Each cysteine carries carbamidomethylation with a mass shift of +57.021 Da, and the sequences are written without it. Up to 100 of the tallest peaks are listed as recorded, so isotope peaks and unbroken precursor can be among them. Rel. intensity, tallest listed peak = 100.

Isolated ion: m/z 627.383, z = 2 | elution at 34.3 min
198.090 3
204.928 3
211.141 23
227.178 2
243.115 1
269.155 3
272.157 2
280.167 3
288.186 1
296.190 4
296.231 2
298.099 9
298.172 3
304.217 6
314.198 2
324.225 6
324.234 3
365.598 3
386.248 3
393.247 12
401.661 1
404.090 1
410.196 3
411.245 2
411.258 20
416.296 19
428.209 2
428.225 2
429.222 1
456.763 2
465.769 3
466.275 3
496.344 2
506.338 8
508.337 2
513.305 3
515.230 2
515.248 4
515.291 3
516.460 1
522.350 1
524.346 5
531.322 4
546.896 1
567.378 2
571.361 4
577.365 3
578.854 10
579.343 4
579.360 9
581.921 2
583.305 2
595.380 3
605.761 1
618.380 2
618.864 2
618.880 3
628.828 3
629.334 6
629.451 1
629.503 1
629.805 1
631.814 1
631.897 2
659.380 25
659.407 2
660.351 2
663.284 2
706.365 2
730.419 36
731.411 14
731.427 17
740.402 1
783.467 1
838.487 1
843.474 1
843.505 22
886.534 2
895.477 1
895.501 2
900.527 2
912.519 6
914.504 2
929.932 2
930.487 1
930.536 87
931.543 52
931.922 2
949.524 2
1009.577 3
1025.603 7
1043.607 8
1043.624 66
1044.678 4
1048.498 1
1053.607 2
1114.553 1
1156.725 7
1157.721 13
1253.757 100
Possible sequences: {"PLISLAQDIKR": "99%"}
Elemental formula: C56H100N16O16 | Intensity explained: 75% | Bond coverage: 8 of 10 | Protein match: Ribosomal protein L11 methyltransferase (prmA, Q9A838) | Organism: Caulobacter vibrioides | Order not shown by the fragments: I9-R11
Peak annotations:
parent	1253.757
y8	930.536
y9	1043.624
y8 iso1	931.543
y6	730.419
y5	659.380
b2	211.141
y7	843.505
b4	411.258
y3	416.296
y6 iso1	731.427
b4-H2O	393.247
y10++	578.854
y10++ iso1	579.360
b5-H2O	506.338
y9-H2O	1025.603
y8-H2O	912.519
b3	324.225
b5	524.346
y4	531.322
y4-H2O	513.305
parent-H2O++ iso1	618.880
y8++	465.769
b6-H2O	577.365
b6	595.380
parent-H2O++	618.380
a5	496.344
parent-NH3++	618.864
y8-H2O++	456.763
internal LAQD	428.209
a3	296.231

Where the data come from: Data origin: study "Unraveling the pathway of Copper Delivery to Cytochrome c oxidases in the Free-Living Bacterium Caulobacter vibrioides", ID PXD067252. Sample from Caulobacter vibrioides NA1000. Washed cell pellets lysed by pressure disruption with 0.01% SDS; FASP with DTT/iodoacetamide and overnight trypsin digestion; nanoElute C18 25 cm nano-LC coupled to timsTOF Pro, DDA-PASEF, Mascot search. Recorded for this sample: strain: NA1000; material: whole cells. Protease for the digest: trypsin. The measurements were made on timsTOF Pro.